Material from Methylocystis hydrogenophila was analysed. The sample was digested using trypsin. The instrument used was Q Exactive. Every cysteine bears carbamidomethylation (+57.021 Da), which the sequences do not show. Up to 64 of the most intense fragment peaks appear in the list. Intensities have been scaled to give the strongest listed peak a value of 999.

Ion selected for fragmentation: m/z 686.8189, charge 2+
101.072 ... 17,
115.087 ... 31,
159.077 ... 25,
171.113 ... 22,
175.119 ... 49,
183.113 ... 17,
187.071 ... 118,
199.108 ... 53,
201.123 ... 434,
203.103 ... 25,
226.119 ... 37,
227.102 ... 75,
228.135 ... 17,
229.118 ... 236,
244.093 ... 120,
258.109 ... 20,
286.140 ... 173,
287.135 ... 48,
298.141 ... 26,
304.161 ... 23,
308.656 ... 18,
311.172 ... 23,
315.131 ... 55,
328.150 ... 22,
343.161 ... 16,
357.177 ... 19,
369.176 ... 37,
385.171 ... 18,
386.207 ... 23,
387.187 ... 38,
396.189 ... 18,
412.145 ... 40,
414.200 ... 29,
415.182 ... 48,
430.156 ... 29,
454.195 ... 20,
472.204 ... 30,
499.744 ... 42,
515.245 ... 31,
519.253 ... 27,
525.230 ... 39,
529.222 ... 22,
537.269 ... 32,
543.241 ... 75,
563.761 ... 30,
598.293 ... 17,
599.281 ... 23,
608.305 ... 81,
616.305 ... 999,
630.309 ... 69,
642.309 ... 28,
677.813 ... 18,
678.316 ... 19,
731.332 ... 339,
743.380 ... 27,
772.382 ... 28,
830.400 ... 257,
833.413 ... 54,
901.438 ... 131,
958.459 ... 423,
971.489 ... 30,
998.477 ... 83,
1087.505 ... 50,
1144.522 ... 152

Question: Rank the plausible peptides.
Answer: DLGEGSVDPAQER
Confidence in the match: 99%
Runners-up: n/a

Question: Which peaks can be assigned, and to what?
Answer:
101.07 → immonium Q
175.12 → y1+
201.12 → a2+
229.12 → b2+
244.09 → int GEG
286.14 → b3+
287.14 → y2-NH3+
304.16 → y2+
357.18 → int LGEG
387.19 → a4+
415.18 → b4+
454.20 → b5-H2O+
472.20 → b5+
563.76 → y11-H2O++
677.81 → p-H2O++
678.32 → p-H2O++ iso1
901.44 → y8+
958.46 → y9+
1087.51 → y10+
1144.52 → y11+

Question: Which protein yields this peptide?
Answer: 3-hydroxyacyl-CoA dehydrogenase (EHO51_10640, A0A3G8M6E0, Methylocystis rosea), residues 572 to 584 (shared; other genes: 1).

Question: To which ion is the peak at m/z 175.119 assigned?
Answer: The ion y1+ gives the peak at m/z 175.119; it corresponds to the last residue (R), charge 1+.